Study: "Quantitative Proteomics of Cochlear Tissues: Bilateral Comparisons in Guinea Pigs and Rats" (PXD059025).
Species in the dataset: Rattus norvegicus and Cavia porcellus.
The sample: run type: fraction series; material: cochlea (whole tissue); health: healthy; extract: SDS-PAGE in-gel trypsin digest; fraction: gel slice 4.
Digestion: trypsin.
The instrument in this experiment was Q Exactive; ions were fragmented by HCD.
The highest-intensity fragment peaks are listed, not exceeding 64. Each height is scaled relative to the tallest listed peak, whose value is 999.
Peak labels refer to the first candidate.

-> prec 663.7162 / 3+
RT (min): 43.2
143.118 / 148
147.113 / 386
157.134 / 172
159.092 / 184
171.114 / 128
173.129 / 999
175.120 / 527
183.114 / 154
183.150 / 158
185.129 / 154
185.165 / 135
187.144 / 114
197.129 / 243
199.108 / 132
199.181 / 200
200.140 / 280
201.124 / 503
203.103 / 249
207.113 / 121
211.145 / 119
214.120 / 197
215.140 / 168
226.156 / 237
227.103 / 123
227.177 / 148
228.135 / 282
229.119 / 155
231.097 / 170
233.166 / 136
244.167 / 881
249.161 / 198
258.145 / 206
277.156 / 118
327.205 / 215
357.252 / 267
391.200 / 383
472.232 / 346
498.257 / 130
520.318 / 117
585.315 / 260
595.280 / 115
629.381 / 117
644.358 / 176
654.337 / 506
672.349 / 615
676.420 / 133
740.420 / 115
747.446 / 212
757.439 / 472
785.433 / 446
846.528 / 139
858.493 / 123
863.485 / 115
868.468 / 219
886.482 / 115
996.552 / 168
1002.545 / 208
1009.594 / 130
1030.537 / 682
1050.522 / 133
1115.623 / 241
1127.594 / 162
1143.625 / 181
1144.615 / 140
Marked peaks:
* 147.113 = y1 +K
* 244.167 = y2 +P
* 357.252 = y3 +L
* 520.318 = y4 +Y
* 747.446 = y6 +NL
* 472.232 = b3 +RWE
* 585.315 = b4 +I
* 672.349 = b5 +S
* 785.433 = b6 +L
* 886.482 = b7 +T
* 1030.537 = b9 +SG
* 1143.625 = b10 +L
* 226.156 = y2-H2O
* 654.337 = b5-H2O
* 868.468 = b7-H2O
* 644.358 = a5
* 757.439 = a6
* 1002.545 = a9
* 1115.623 = a10
* 258.145 = internal SGL
* 327.205 = internal LVN
* 391.200 = internal NLY
* 159.092 = imm. W
Best match: RWEISLTSGLVNLYLPK [near certain, 99%]
Calculated monoisotopic mass: 1988.1095 Da; Error: +8.7 ppm; Backbone bonds with an ion: 12 of 16; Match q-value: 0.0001; Protein: Corticosteroid-binding globulin (SERPINA6, H0W8T6); Protein's organism: Cavia porcellus; Measured neutral mass: 1988.127 Da; Stretches of unproven order: R1-E3, S8-G9, N12-L13